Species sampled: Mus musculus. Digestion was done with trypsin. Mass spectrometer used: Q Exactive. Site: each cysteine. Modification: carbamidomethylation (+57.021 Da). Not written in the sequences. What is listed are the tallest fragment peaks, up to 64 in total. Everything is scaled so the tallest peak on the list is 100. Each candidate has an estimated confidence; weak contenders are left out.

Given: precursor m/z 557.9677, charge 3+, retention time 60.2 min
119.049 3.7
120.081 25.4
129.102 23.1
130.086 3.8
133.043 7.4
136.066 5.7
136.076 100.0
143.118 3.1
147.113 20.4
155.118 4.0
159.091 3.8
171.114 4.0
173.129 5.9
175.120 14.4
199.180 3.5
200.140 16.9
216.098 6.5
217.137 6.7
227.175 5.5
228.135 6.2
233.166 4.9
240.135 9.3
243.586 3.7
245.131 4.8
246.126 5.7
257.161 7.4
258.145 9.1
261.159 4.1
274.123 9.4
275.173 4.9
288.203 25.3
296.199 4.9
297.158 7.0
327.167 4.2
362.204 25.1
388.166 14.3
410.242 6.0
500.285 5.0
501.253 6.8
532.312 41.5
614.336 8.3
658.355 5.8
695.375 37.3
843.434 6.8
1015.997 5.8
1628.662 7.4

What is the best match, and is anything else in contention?
NLCLLYSLYGISQK
Chance of being right: 0.99
Competing matches: nothing close

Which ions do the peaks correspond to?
{"y(1) +K": 147.113, "y(2) +Q": 275.173, "y(3) +S": 362.204, "y(5) +GI": 532.312, "y(6) +Y": 695.375, "b(2) +NL": 228.135, "b(3) +C": 388.166, "b(4) +L": 501.253, "b(5) +L": 614.336, "y(1)-H2O": 129.102, "y(1)-NH3": 130.086, "y(2)-H2O": 257.161, "y(2)-NH3": 258.145, "a(2)": 200.140, "internal GI-CO": 143.118, "internal GI": 171.114, "internal LL-CO": 199.180, "internal SQ": 216.098, "internal LL": 227.175, "internal LC-CO": 246.126, "internal LC": 274.123, "immonium C(cam)": 133.043, "immonium Y": 136.076}